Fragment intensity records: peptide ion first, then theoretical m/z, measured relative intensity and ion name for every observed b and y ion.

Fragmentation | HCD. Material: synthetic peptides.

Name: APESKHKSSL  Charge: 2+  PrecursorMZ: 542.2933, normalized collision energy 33
110.071 (30) <H immonium>
132.102 (40) <y1+>
169.097 (180) <b2+>
219.134 (70) <y2+>
298.140 (70) <b3+>
306.166 (40) <y3+>
389.714 (70) <b7++>
393.727 (40) <y7++>
433.230 (50) <b8++>
434.261 (110) <y4+>
458.248 (60) <y8++>
476.746 (140) <b9++>
506.775 (999) <y9++>
513.267 (60) <b5+>
571.320 (170) <y5+>
699.415 (80) <y6+>
778.421 (50) <b7+>
786.447 (260) <y7+>
865.453 (30) <b8+>
915.489 (250) <y8+>
1012.542 (50) <y9+>

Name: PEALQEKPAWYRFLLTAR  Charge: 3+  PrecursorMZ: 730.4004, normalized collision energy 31
175.119 (327) <y1+>
227.103 (545) <b2+>
246.156 (18) <y2+>
298.140 (672) <b3+>
411.224 (109) <b4+>
482.759 (73) <b9++>
520.306 (36) <y8++>
613.346 (36) <y9++>
648.864 (36) <y10++>
668.325 (54) <b6+>
697.391 (708) <y11++>
720.440 (54) <y6+>
735.380 (18) <b12++>
761.438 (636) <y12++>
796.420 (54) <b7+>
825.959 (745) <y13++>
865.457 (36) <b14++>
889.989 (999) <y14++>
946.531 (527) <y15++>
964.510 (73) <b9+>
982.049 (726) <y16++>
1046.571 (291) <y17++>

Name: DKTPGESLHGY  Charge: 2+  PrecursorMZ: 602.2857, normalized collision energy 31
239.103 (30) <y2+>
244.129 (500) <b2+>
345.177 (450) <b3+>
376.162 (210) <y3+>
430.201 (110) <y8++>
480.725 (90) <y9++>
483.238 (40) <b9++>
489.246 (20) <y4+>
511.749 (20) <b10++>
544.772 (40) <y10++>
576.278 (70) <y5+>
705.320 (30) <y6+>
762.342 (180) <y7+>
828.410 (20) <b8+>
859.394 (999) <y8+>
960.442 (250) <y9+>

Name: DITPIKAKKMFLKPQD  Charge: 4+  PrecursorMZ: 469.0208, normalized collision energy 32
134.045 (80) <y1+>
229.118 (240) <b2+>
262.103 (30) <y2+>
330.166 (30) <b3+>
359.156 (410) <y3+>
374.205 (20) <y6++>
439.726 (20) <y7++>
445.260 (20) <y11+++>
482.955 (50) <y12+++>
487.251 (110) <y4+>
503.773 (80) <y8++>
515.306 (839) <y13+++>
548.988 (999) <y14+++>
567.821 (30) <y9++>
600.335 (100) <y5+>
603.339 (90) <y10++>
667.387 (230) <y11++>
668.398 (80) <b6+>
723.929 (130) <y12++>
747.404 (120) <y6+>
772.455 (90) <y13++>
878.444 (70) <y7+>
1006.539 (20) <y8+>

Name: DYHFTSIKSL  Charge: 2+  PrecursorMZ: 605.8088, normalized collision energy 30
110.071 (539) <H immonium>
132.102 (519) <y1+>
219.134 (939) <y2+>
347.229 (619) <y3+>
416.156 (969) <b3+>
466.764 (999) <y8++>
540.261 (430) <b9++>
548.295 (579) <y9++>
664.273 (519) <b5+>
795.461 (480) <y7+>
864.389 (350) <b7+>

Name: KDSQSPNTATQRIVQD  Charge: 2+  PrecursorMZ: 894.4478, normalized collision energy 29
244.129 (250) <b2+>
262.103 (150) <y2+>
331.161 (220) <b3+>
361.172 (60) <y3+>
459.220 (120) <b4+>
474.256 (10) <y4+>
546.252 (390) <b5+>
621.826 (70) <y11++>
630.357 (120) <y5+>
643.305 (30) <b6+>
657.823 (210) <b12++>
665.341 (40) <y12++>
714.365 (270) <b13++>
757.348 (80) <b7+>
758.416 (130) <y6+>
763.900 (709) <b14++>
772.887 (110) <y14++>
827.929 (659) <b15++>
830.400 (100) <y15++>
858.395 (60) <b8+>
859.463 (300) <y7+>
929.432 (100) <b9+>
930.500 (240) <y8+>
1030.480 (40) <b10+>
1031.548 (170) <y9+>
1145.591 (90) <y10+>
1158.539 (30) <b11+>
1242.644 (999) <y11+>
1314.640 (20) <b12+>
1329.676 (340) <y12+>
1457.734 (20) <y13+>
1544.766 (20) <y14+>

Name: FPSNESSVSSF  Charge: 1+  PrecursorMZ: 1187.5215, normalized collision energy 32
166.086 (80) <y1+>
245.128 (420) <b2+>
253.118 (100) <y2+>
332.160 (250) <b3+>
340.150 (80) <y3+>
446.203 (370) <b4+>
575.246 (999) <b5+>
662.278 (270) <b6+>
749.310 (260) <b7+>
848.378 (170) <b8+>
935.411 (130) <b9+>
1040.453 (170) <y10+>

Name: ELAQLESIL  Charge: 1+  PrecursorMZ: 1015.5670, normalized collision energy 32
243.134 (699) <b2+>
314.171 (260) <b3+>
442.230 (999) <b4+>
555.314 (629) <b5+>
684.356 (150) <b6+>
771.388 (210) <b7+>

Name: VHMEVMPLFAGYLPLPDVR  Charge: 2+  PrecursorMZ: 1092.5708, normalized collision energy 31
175.119 (70) <y1+>
237.135 (999) <b2+>
274.187 (639) <y2+>
368.175 (539) <b3+>
486.267 (180) <y4+>
497.218 (769) <b4+>
596.286 (939) <b5+>
599.351 (20) <y5+>
696.404 (410) <y6+>
727.327 (669) <b6+>
809.488 (120) <y7+>
824.379 (30) <b7+>
937.463 (60) <b8+>
972.551 (60) <y8+>
1029.573 (190) <y9+>
1043.037 (40) <y18++>
1084.532 (90) <b9+>
1100.610 (190) <y10+>
1155.569 (70) <b10+>
1212.590 (20) <b11+>
1247.678 (130) <y11+>
1360.762 (50) <y12+>
1375.654 (30) <b12+>
1457.815 (819) <y13+>
1488.738 (50) <b13+>
1588.856 (200) <y14+>
1687.924 (60) <y15+>
1816.967 (30) <y16+>
1948.007 (30) <y17+>